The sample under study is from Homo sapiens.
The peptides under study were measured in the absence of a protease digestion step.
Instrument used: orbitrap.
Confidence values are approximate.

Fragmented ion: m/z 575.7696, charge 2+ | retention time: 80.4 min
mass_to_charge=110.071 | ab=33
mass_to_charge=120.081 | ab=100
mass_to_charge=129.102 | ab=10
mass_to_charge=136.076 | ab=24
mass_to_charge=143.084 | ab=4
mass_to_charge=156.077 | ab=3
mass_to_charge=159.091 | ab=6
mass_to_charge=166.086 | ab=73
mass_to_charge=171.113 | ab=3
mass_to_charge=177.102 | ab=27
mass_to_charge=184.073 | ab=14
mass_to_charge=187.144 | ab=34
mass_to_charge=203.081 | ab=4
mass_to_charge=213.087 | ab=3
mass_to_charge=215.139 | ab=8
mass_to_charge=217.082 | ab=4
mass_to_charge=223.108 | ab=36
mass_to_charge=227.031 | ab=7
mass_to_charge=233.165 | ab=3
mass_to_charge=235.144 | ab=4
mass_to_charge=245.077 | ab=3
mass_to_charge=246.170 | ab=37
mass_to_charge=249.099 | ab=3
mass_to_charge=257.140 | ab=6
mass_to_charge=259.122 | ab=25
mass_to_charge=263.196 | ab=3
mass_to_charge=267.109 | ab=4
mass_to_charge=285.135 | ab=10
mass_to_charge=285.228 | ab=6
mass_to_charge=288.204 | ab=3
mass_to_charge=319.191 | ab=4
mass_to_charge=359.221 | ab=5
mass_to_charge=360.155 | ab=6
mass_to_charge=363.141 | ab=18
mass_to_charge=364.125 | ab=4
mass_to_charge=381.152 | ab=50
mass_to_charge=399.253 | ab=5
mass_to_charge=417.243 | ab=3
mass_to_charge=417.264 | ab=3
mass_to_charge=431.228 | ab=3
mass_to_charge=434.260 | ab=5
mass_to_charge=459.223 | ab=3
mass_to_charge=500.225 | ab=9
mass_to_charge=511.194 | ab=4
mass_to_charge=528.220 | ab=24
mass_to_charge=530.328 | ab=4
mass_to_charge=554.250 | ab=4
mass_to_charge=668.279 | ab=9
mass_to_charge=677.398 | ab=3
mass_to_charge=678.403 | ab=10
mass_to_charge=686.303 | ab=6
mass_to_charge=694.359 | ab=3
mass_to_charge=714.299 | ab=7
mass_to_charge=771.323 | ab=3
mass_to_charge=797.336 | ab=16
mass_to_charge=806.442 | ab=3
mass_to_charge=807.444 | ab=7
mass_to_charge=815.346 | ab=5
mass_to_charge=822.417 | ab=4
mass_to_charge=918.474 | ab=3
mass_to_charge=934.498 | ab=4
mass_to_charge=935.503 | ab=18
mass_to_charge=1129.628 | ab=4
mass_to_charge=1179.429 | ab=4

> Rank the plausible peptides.
NEHFWTLGF
Reliability: 99%

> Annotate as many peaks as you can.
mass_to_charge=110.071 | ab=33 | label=H immonium
mass_to_charge=120.081 | ab=100 | label=F immonium
mass_to_charge=129.102 | ab=10 | label=n/a
mass_to_charge=136.076 | ab=24 | label=n/a
mass_to_charge=143.084 | ab=4 | label=n/a
mass_to_charge=156.077 | ab=3 | label=n/a
mass_to_charge=159.091 | ab=6 | label=W immonium
mass_to_charge=166.086 | ab=73 | label=y1
mass_to_charge=171.113 | ab=3 | label=internal-LG
mass_to_charge=177.102 | ab=27 | label=n/a
mass_to_charge=184.073 | ab=14 | label=n/a
mass_to_charge=187.144 | ab=34 | label=internal-TL-CO
mass_to_charge=203.081 | ab=4 | label=n/a
mass_to_charge=213.087 | ab=3 | label=n/a
mass_to_charge=215.139 | ab=8 | label=internal-TL
mass_to_charge=217.082 | ab=4 | label=n/a
mass_to_charge=223.108 | ab=36 | label=y2
mass_to_charge=227.031 | ab=7 | label=n/a
mass_to_charge=233.165 | ab=3 | label=n/a
mass_to_charge=235.144 | ab=4 | label=n/a
mass_to_charge=245.077 | ab=3 | label=n/a
mass_to_charge=246.170 | ab=37 | label=n/a
mass_to_charge=249.099 | ab=3 | label=internal-EH-H2O
mass_to_charge=257.140 | ab=6 | label=internal-HF-CO
mass_to_charge=259.122 | ab=25 | label=n/a
mass_to_charge=263.196 | ab=3 | label=n/a
mass_to_charge=267.109 | ab=4 | label=internal-EH
mass_to_charge=285.135 | ab=10 | label=internal-HF
mass_to_charge=285.228 | ab=6 | label=n/a
mass_to_charge=288.204 | ab=3 | label=n/a
mass_to_charge=319.191 | ab=4 | label=n/a
mass_to_charge=359.221 | ab=5 | label=n/a
mass_to_charge=360.155 | ab=6 | label=n/a
mass_to_charge=363.141 | ab=18 | label=b3-H2O
mass_to_charge=364.125 | ab=4 | label=b3-NH3
mass_to_charge=381.152 | ab=50 | label=b3
mass_to_charge=399.253 | ab=5 | label=n/a
mass_to_charge=417.243 | ab=3 | label=n/a
mass_to_charge=417.264 | ab=3 | label=n/a
mass_to_charge=431.228 | ab=3 | label=n/a
mass_to_charge=434.260 | ab=5 | label=n/a
mass_to_charge=459.223 | ab=3 | label=n/a
mass_to_charge=500.225 | ab=9 | label=a4
mass_to_charge=511.194 | ab=4 | label=b4-NH3
mass_to_charge=528.220 | ab=24 | label=b4
mass_to_charge=530.328 | ab=4 | label=n/a
mass_to_charge=554.250 | ab=4 | label=n/a
mass_to_charge=668.279 | ab=9 | label=n/a
mass_to_charge=677.398 | ab=3 | label=n/a
mass_to_charge=678.403 | ab=10 | label=n/a
mass_to_charge=686.303 | ab=6 | label=a5
mass_to_charge=694.359 | ab=3 | label=n/a
mass_to_charge=714.299 | ab=7 | label=b5
mass_to_charge=771.323 | ab=3 | label=n/a
mass_to_charge=797.336 | ab=16 | label=b6-H2O
mass_to_charge=806.442 | ab=3 | label=n/a
mass_to_charge=807.444 | ab=7 | label=n/a
mass_to_charge=815.346 | ab=5 | label=b6
mass_to_charge=822.417 | ab=4 | label=n/a
mass_to_charge=918.474 | ab=3 | label=n/a
mass_to_charge=934.498 | ab=4 | label=n/a
mass_to_charge=935.503 | ab=18 | label=n/a
mass_to_charge=1129.628 | ab=4 | label=n/a
mass_to_charge=1179.429 | ab=4 | label=n/a

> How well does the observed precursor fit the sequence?
Calculation gives m/z 575.7694, hence an error of +0.3 ppm.

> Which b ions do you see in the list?
b3, b4, b5 and b6.

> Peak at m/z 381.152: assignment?
The peak at m/z 381.152 is the ion b3, which here means the first 3 residues (NEH), charge 1+.

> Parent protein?
Zinc transporter 6 (SLC30A6, Q6NXT4), residues 284 to 292.